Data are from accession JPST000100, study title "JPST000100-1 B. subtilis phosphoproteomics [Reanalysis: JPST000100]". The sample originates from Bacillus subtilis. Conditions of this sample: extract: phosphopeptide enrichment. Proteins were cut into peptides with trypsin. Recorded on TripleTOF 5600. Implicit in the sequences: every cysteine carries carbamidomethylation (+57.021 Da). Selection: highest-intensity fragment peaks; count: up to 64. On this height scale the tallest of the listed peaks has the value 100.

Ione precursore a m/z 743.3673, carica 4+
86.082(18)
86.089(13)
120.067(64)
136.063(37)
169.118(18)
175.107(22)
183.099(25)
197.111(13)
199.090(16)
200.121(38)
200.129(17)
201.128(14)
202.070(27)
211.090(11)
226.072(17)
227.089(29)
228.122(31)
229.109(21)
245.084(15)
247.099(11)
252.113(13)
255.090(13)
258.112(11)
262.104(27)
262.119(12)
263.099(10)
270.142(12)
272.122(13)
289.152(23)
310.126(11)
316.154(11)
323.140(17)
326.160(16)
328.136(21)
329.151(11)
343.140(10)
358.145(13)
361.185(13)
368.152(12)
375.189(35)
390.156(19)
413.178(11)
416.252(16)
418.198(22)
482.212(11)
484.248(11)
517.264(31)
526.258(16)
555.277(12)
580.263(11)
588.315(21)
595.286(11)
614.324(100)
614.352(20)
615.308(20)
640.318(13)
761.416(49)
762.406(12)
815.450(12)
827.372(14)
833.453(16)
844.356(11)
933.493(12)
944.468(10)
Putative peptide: NLFNVPETSSNLDINSEYTAFPVENR (prob. 60%)
Fragment annotation: 418.198 -> y3, 517.264 -> y4, 588.315 -> b5, 614.324 -> y5, 933.493 -> y8